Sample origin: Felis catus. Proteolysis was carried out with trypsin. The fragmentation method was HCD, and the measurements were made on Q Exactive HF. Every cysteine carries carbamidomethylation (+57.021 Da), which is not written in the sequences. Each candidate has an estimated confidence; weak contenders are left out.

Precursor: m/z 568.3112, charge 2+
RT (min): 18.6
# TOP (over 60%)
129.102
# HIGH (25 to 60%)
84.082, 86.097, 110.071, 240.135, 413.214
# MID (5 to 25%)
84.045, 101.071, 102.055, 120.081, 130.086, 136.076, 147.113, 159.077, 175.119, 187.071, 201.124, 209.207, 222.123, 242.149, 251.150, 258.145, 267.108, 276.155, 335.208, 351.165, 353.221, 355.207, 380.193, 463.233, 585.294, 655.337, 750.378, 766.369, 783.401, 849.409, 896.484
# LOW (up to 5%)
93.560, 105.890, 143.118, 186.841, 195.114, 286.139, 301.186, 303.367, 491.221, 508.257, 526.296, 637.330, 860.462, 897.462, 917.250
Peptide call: (-17.03)-QKLQELHEK
Assignment confidence: 99%
Mods: cyclisation to pyroglutamate on the N-terminus
Chemical formula: C50H82N14O16
Theoretical neutral mass: 1134.6033 Da
Precursor error: +4.0 ppm
Intensity explained: 75%
Bond coverage: 7 of 8
Protein match: Apolipoprotein A-I (APOA1, A0ABI7YH13)
Protein positions: 205-213
Neutral mass: 1134.608 Da
Order not shown by the fragments: Q1-K2
Labelled peaks: 84.045 (a1), 84.082 (immonium K-17), 86.097 (immonium L/I), 101.071 (immonium Q), 102.055 (immonium E), 110.071 (immonium H), 129.102 (y1-18), 130.086 (y1-17), 147.113 (y1), 222.123 (b2-18), 240.135 (b2), 242.149 (internal-LQ), 251.150 (internal-LH), 258.145 (y2-18), 267.108 (internal-HE), 276.155 (y2), 335.208 (b3-18), 353.221 (b3), 380.193 (internal-ELH), 413.214 (y3), 526.296 (y4), 637.330 (y5-18), 655.337 (y5), 766.369 (y6-17), 783.401 (y6), 860.462 (b7), 896.484 (y7)